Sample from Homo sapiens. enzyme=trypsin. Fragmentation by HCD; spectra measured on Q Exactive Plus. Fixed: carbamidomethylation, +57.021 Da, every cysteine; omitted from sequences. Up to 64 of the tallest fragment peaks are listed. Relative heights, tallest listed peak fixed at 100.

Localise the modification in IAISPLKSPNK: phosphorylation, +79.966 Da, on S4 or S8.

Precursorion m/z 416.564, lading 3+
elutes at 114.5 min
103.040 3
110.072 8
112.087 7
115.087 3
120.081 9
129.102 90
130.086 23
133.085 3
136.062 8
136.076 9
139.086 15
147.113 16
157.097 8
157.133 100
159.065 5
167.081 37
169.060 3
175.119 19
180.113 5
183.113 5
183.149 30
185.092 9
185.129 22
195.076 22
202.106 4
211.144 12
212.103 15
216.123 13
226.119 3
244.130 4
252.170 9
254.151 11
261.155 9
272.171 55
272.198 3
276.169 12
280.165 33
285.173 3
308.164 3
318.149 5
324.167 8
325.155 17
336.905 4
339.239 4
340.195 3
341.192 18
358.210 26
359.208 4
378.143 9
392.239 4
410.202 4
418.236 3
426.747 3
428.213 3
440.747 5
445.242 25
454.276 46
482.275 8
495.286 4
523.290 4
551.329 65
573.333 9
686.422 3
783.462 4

A modification at S4 accounts for y4 at 445.242, y5 at 573.333 and y7 at 783.462, whereas one at S8 does not. It is on S4, making the peptide IAIS(+79.97)PLKSPNK.

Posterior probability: 99%
Peak assignments:
y1-H2O 129.102
y1-NH3 130.086
y1 147.113
a2 157.133
b2 185.129
y2-NH3 244.130
y2 261.155
internal PLK 339.239
y3-H2O 340.195
y3 358.210
internal IS(+79.97)P 378.143
y7^2 392.239
y8-H3PO4^2 426.747
y4-NH3 428.213
y4 445.242
y5 573.333
y6 686.422
y7 783.462